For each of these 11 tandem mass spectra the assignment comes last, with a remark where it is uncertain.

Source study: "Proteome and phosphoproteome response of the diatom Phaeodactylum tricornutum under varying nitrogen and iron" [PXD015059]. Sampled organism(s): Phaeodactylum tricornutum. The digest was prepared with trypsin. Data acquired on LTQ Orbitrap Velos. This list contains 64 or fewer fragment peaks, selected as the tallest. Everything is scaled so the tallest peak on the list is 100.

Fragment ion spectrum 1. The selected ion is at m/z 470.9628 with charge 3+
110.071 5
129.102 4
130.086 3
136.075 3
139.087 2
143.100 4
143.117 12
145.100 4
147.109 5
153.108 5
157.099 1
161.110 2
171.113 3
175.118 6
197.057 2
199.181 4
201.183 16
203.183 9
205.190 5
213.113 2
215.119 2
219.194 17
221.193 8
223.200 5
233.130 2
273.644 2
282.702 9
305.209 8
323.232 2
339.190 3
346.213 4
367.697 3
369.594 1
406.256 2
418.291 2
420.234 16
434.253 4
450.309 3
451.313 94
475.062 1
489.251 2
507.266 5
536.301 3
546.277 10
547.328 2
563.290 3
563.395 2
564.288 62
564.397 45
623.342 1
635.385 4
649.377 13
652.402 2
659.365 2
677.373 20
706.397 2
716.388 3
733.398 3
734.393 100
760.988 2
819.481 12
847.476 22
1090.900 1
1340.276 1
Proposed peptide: (+304.21)-N(+0.98)SGLGLLK(+304.21), very high
Peak identities: 734.393 -> b5, 451.313 -> y1, 564.288 -> b3, 564.397 -> y2, 847.476 -> b6, 677.373 -> b4, 420.234 -> b1, 649.377 -> a4, 143.117 -> int(GL-CO), 819.481 -> a6, 546.277 -> b3-H2O, 282.702 -> y2++, 305.209 -> tag ion, 507.266 -> b2, 716.388 -> b5-H2O, 171.113 -> int(GL), 706.397 -> a5, 489.251 -> b2-H2O, 659.365 -> b4-H2O

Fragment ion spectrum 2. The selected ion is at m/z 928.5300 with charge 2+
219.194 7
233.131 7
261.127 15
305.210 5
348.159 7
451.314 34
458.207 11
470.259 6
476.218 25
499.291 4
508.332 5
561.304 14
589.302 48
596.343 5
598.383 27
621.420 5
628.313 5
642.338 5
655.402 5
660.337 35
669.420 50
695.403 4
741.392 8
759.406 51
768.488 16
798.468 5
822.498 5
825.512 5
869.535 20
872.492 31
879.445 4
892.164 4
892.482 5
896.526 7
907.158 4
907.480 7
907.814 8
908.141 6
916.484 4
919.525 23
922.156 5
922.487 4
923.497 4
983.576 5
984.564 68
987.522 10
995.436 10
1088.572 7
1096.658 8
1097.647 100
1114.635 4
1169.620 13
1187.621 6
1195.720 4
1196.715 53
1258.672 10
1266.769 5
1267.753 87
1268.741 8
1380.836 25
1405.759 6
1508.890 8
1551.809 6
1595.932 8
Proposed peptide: M(+15.99)LSQIAVLDTVAFK(+304.21), very high
Peak identities: 1097.647 -> y7, 1267.753 -> y9, 984.564 -> y6, 1196.715 -> y8, 759.406 -> b7, 669.420 -> y3, 589.302 -> b5, 660.337 -> b6, 451.314 -> y1, 872.492 -> b8, 598.383 -> y2, 1380.836 -> y10, 476.218 -> b4, 919.525 -> parent-H2O++, 869.535 -> y5, 768.488 -> y4, 261.127 -> b2, 561.304 -> a5, 1169.620 -> b11-H2O, 458.207 -> b4-H2O, 987.522 -> b9, 1258.672 -> b12, 1595.932 -> y12, 741.392 -> b7-H2O, 1508.890 -> y11, 233.131 -> a2, 348.159 -> b3, 896.526 -> parent-CH4SO++, 1088.572 -> b10, 1187.621 -> b11, 1405.759 -> b13, 305.210 -> tag ion, 596.343 -> b6-CH4SO, 642.338 -> b6-H2O, 798.468 -> y12++, 695.403 -> b7-CH4SO

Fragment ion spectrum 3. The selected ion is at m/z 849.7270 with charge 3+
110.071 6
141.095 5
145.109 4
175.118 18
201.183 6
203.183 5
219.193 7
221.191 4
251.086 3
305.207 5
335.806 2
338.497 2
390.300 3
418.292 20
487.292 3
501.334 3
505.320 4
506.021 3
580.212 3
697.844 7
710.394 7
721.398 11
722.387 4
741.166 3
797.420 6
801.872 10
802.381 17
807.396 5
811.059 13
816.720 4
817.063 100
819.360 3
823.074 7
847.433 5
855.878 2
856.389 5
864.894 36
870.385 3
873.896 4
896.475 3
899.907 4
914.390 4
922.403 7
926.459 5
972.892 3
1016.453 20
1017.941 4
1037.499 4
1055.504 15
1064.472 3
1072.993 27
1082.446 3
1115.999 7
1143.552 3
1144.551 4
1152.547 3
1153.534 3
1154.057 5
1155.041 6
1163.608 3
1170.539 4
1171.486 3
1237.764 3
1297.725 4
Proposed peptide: (+304.21)-LST(+79.97)N(+0.98)GSFREDEESPLTSHR, high
Peak identities: 817.063 -> parent-H3PO4+++, 864.894 -> y15-H2O++, 1016.453 -> y18-H3PO4++, 418.292 -> b1, 175.118 -> y1, 802.381 -> y13++ isotope, 1055.504 -> y9, 801.872 -> y13++, 922.403 -> y16-H2O++, 710.394 -> y6, 697.844 -> b10-H3PO4++, 797.420 -> y7, 110.071 -> H immonium, 926.459 -> y8, 847.433 -> b6-H3PO4, 505.320 -> b2, 873.896 -> y15++, 1170.539 -> y10, 1037.499 -> y9-H2O, 390.300 -> a1, 870.385 -> b13-H3PO4++

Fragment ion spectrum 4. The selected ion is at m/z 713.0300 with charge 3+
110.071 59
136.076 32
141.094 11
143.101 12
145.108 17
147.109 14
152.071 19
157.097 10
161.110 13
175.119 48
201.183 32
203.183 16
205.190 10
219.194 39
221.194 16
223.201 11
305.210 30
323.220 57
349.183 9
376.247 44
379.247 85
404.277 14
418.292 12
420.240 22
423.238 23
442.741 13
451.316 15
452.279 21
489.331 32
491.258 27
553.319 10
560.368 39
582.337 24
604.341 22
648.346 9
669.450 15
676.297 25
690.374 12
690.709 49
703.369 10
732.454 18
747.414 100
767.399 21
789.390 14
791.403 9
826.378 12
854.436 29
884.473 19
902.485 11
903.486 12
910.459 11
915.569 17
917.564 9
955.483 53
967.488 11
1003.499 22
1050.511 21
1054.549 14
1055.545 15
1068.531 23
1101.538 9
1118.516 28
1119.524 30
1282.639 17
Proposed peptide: (+304.21)-FTNQDGTITSYLAASSR at M+1, very high
Peak identities: 955.483 -> y9, 175.119 -> y1, 136.076 -> Y immonium, 305.210 -> tag ion, 854.436 -> y8, 491.258 -> y5, 1068.531 -> b7, 604.341 -> y6, 452.279 -> b1, 767.399 -> y7, 1050.511 -> b7-H2O, 1282.639 -> b9, 967.488 -> b6, 910.459 -> b5, 553.319 -> b2, 349.183 -> y3

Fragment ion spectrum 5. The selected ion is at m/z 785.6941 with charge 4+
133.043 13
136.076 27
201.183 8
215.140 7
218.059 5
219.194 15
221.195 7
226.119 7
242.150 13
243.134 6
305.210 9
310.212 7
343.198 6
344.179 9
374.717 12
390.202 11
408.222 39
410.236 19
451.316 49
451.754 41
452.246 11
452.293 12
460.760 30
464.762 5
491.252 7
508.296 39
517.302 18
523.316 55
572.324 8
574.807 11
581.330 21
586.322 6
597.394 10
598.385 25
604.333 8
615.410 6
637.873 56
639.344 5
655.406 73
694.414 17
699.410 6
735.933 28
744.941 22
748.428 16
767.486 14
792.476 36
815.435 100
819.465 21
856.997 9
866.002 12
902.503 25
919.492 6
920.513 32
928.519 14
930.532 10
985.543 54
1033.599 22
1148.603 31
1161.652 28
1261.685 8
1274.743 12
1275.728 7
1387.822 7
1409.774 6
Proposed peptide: (+304.21)-FAPQATLQLLTIEFLYGIC(+57.02)GFK(+304.21) at M+1, very high
Peak identities: 815.435 -> y4, 655.406 -> y3, 523.316 -> b2, 985.543 -> y6, 451.316 -> y1, 408.222 -> y4++, 920.513 -> b6, 1148.603 -> y7, 1161.652 -> b8, 136.076 -> Y immonium, 598.385 -> y2, 902.503 -> b6-H2O, 1033.599 -> b7, 819.465 -> b5, 748.428 -> b4, 928.519 -> y5, 242.150 -> int(LQ), 133.043 -> C(cam) immonium, 1274.743 -> b9, 574.807 -> y7++, 390.202 -> int(IEF), 344.179 -> int(TIE), 305.210 -> tag ion, 1261.685 -> y8, 226.119 -> int(PQ), 491.252 -> int(TIEF), 1387.822 -> b10, 215.140 -> int(TL), 243.134 -> int(IE), 343.198 -> int(TLQ), 639.344 -> int(PQATLQ), 218.059 -> int(C(+57.02)G), 464.762 -> y5++

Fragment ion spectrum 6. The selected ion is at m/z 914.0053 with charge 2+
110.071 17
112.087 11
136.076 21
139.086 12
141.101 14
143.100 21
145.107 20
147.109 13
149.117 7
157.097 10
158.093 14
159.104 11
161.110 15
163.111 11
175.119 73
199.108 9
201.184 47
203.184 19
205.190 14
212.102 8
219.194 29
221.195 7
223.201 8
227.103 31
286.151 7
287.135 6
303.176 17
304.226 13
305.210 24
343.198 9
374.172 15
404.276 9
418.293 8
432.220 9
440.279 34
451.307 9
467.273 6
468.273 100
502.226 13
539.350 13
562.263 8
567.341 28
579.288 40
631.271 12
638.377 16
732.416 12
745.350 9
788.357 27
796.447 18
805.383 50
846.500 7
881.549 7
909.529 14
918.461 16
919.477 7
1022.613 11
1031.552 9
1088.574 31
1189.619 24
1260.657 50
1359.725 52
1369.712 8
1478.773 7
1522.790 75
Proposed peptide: (+304.21)-YVATGLLPEFQ(+0.98)QR, high; alternatively (+304.21)-YVATGLLPEFQQ(+0.98)R, very low
Peak identities, assuming the first: 468.273 -> b1, 175.119 -> y1, 1359.725 -> y12, 1260.657 -> y11, 805.383 -> y6, 579.288 -> y4, 440.279 -> a1, 1088.574 -> y9, 227.103 -> int(PE), 567.341 -> b2, 788.357 -> y6-NH3, 1189.619 -> y10, 305.210 -> tag ion, 136.076 -> Y immonium, 796.447 -> b5, 303.176 -> y2, 918.461 -> y7, 638.377 -> b3, 374.172 -> int(PEF), 909.529 -> b6, 158.093 -> y1-NH3, 539.350 -> a2, 631.271 -> int(PEFQ(+0.98)Q), 1022.613 -> b7, 112.087 -> R-NH3 immonium, 199.108 -> int(PE-CO), 343.198 -> int(ATGL), 1031.552 -> y8, 432.220 -> y3, 562.263 -> y4-NH3, 286.151 -> y2-NH3

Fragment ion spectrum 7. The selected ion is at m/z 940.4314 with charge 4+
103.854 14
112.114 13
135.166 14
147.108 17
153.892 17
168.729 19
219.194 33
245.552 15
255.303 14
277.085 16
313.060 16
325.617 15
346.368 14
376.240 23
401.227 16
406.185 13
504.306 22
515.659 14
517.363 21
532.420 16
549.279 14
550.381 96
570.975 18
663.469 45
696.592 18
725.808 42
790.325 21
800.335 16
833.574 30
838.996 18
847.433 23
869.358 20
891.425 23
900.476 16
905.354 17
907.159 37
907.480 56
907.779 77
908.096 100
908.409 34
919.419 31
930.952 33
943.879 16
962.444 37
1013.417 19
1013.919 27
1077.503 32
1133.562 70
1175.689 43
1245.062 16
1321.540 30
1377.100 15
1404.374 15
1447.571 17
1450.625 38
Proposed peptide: (+304.21)-AQDDLDDDEEM(+15.99)ASAQAGSTDVAS(+79.97)DSGLIK(+304.21)V at M+1, low; alternatively (+304.21)-AQDDLDDDEEM(+15.99)ASAQAGSTDVASDS(+79.97)GLIK(+304.21)V at M+1, low
Peak identities, assuming the first: 550.381 -> y2, 663.469 -> y3, 1175.689 -> y9-H3PO4, 1450.625 -> b10, 1077.503 -> b7, 833.574 -> y5, 847.433 -> b5, 504.306 -> b2

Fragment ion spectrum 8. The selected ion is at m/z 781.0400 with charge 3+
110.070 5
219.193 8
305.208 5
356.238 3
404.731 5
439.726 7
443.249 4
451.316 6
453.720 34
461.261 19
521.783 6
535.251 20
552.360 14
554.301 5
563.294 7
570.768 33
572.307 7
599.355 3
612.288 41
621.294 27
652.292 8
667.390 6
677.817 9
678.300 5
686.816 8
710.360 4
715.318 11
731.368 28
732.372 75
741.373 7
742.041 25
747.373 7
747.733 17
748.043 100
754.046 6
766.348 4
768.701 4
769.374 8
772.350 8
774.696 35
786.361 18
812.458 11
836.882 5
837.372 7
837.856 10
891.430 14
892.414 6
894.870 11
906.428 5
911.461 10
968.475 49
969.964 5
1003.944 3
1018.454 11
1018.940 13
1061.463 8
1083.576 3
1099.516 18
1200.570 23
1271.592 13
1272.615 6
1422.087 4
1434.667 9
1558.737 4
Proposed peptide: (+304.21)-SS(+79.97)PIHYATMGEDDTK(+304.21) at M+1, moderate; alternatively (+304.21)-S(+79.97)SPIHYATMGEDDTK(+304.21) at M+1, very low
Peak identities, assuming the first: 748.043 -> parent-H3PO4+++, 968.475 -> y6, 612.288 -> b8-H2O++, 774.696 -> parent-H2O+++, 453.720 -> b5++, 570.768 -> b7++, 621.294 -> b8++, 1200.570 -> y8, 535.251 -> b6++, 461.261 -> b2-H3PO4, 786.361 -> y11++, 1099.516 -> y7, 552.360 -> y2, 891.430 -> y13++, 1271.592 -> y9, 894.870 -> b13++, 715.318 -> b10++, 911.461 -> y5, 677.817 -> b9-H2O++, 1434.667 -> y10, 769.374 -> b4, 686.816 -> b9++, 572.307 -> b8-H3PO4++, 837.372 -> b12++, 667.390 -> y3, 521.783 -> b7-H3PO4++, 451.316 -> y1, 110.070 -> H immonium, 906.428 -> b5, 305.208 -> tag ion, 404.731 -> b5-H3PO4++

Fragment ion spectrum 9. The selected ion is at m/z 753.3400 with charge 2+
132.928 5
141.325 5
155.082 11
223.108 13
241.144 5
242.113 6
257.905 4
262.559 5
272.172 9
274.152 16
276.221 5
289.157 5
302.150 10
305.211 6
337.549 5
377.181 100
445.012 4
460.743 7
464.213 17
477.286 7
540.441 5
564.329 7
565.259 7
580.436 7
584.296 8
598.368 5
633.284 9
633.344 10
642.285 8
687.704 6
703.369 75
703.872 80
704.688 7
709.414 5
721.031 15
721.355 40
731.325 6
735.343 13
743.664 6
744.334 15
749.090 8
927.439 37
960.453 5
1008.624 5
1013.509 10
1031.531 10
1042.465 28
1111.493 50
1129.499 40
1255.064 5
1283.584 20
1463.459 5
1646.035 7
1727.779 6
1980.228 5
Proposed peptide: (+304.21)-TASS(+79.97)PVDSPGFG, very high
Termini: one end was not made by the enzyme
Peak identities: 377.181 -> y4, 1111.493 -> b8-H2O, 1129.499 -> b8, 927.439 -> b6, 1042.465 -> b7, 1283.584 -> b10, 464.213 -> y5, 744.334 -> parent-H2O++, 223.108 -> y2, 155.082 -> int(PG), 302.150 -> int(PGF), 633.344 -> b4-H3PO4, 1031.531 -> b8-H3PO4, 564.329 -> b3, 731.325 -> b4, 242.113 -> int(SPG), 305.211 -> tag ion

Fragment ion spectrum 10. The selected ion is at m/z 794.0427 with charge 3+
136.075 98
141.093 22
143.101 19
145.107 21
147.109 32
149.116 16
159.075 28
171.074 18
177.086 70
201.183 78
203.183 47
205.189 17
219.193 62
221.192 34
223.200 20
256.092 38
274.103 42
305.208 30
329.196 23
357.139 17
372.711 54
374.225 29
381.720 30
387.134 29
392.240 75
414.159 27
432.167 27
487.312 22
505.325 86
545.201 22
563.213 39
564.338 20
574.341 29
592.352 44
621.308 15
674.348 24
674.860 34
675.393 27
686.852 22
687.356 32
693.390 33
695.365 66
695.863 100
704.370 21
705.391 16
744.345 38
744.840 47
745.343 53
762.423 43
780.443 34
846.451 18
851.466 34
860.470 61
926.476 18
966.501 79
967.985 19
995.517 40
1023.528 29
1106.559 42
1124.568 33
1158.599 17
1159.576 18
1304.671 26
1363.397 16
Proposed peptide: (+304.21)-SISTSADGTYK(+304.21)MT(+79.97)GDTG, high; alternatively (+304.21)-SISTSADGTYK(+304.21)MTGDT(+79.97)G, very low
Termini: one end was not made by the enzyme
Peak identities, assuming the first: 136.075 -> Y immonium, 505.325 -> b2, 966.501 -> b7, 392.240 -> b1, 177.086 -> y2, 860.470 -> b11++, 592.352 -> b3, 762.423 -> b5-H2O, 1106.559 -> b9-H2O, 274.103 -> y3-H2O, 995.517 -> y7-H3PO4, 563.213 -> y6-H3PO4, 780.443 -> b5, 851.466 -> b6, 1124.568 -> b9, 574.341 -> b3-H2O, 1023.528 -> b8, 159.075 -> y2-H2O, 675.393 -> b4-H2O, 432.167 -> y5-H3PO4, 487.312 -> b2-H2O, 1158.599 -> y8-H3PO4

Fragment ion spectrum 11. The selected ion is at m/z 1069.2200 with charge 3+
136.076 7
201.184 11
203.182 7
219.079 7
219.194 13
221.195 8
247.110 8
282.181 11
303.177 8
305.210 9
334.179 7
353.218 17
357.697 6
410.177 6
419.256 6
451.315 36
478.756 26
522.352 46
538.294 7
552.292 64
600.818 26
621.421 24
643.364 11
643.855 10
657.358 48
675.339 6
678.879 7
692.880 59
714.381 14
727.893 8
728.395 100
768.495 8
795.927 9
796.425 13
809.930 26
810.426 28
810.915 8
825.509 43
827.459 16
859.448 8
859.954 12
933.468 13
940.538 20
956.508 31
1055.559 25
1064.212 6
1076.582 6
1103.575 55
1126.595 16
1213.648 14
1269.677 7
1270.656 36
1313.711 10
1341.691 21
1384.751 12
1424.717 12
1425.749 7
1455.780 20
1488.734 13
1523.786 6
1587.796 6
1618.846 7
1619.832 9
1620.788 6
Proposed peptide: (+304.21)-NTGHLEFPLAAYVM(+15.99)AGSADN(+0.98)GFVAK(+304.21), very high
Peak identities: 728.395 -> b11++, 552.292 -> b7++, 692.880 -> b10++, 1103.575 -> b7, 657.358 -> b9++, 522.352 -> y2, 825.509 -> y5, 451.315 -> y1, 1270.656 -> y10, 956.508 -> b6, 810.426 -> b12++ isotope, 600.818 -> b8++, 809.930 -> b12++, 478.756 -> b6++, 1055.559 -> y7, 621.421 -> y3, 1341.691 -> y11, 940.538 -> y6, 1455.780 -> b11, 353.218 -> int(PLAA), 1126.595 -> y8, 827.459 -> b5, 1213.648 -> y9, 714.381 -> b4, 1488.734 -> y12, 1384.751 -> b10, 282.181 -> int(PLA), 1313.711 -> b9, 305.210 -> tag ion, 768.495 -> y4, 247.110 -> int(VM(+15.99)), 136.076 -> Y immonium, 1618.846 -> b12, 219.079 -> int(M(+15.99)A), 1587.796 -> y13, 419.256 -> b1, 357.697 -> b4++, 1523.786 -> y13-CH4SO